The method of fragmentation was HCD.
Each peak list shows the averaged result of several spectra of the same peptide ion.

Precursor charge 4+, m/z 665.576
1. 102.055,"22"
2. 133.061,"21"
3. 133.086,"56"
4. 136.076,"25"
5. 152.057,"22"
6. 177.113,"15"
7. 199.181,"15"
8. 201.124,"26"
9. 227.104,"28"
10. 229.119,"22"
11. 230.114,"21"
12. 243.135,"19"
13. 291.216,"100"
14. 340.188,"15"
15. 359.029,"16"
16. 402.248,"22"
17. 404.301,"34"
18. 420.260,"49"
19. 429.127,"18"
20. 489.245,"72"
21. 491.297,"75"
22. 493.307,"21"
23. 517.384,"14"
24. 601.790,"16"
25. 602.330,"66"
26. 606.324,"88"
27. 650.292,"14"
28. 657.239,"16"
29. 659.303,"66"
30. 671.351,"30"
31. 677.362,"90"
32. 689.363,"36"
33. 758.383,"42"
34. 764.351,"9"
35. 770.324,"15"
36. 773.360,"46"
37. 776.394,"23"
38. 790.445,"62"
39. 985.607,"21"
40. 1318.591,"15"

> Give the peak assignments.
y1 = 291.22; y2 = 420.26; y3 = 491.30; y4 = 606.32; y5 = 677.36; y6 = 790.45; b3 = 489.25; b4 = 602.33; b5 = 689.36; b6 = 776.39; y2-H2O = 402.25; b5-H2O = 671.35; b6-H2O = 758.38; IS internal = 201.12; DI internal = 229.12; immonium E = 102.06

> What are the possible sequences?
[+144.1021]-TQDISSIS[+79.9663]DEDIDIILADAEK[+144.1021]
ID confidence: 0.90
Competing matches: [+144.1021]-TQDISS[+79.9663]ISDEDIDIILADAEK[+144.1021] 0.05

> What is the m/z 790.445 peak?
The peak at m/z 790.445 belongs to y6, i.e. the last 6 residues (LADAEK), charge 1+.

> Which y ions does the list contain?
y1, y2, y3, y4, y5 and y6.